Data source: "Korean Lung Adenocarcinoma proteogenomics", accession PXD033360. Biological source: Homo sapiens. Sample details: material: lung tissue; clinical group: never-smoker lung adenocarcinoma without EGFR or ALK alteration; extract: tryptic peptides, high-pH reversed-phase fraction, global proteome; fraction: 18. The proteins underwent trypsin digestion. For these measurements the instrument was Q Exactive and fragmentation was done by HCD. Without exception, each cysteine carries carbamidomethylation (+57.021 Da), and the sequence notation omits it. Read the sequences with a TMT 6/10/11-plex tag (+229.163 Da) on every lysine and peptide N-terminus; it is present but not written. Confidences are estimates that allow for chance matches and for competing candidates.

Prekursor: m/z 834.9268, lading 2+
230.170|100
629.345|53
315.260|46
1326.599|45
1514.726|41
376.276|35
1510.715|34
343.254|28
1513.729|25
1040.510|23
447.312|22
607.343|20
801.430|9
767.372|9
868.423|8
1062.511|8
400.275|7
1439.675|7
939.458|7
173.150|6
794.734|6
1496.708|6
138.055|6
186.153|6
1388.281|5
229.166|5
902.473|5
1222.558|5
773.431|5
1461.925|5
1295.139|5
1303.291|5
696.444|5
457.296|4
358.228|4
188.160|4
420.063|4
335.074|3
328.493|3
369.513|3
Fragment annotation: 376.28 (y1) | 447.31 (y2) | 607.34 (y3) | 767.37 (y4) | 868.42 (y5) | 939.46 (y6) | 1040.51 (y7) | 1326.60 (y11) | 343.25 (b1) | 400.28 (b2) | 457.30 (b3) | 629.35 (b5) | 801.43 (b7) | 902.47 (b8) | 1062.51 (b9) | 315.26 (a1) | 773.43 (a7) | 230.17 (whole tag)
What it could be:
* IGGGDTATCCAK - 0.99
Monoisotopic mass: 1667.8377 Da
Mass error: +0.8 ppm
Matched intensity: 69%
Backbone bonds with an ion: 10 of 11
Termini: one end was not made by the enzyme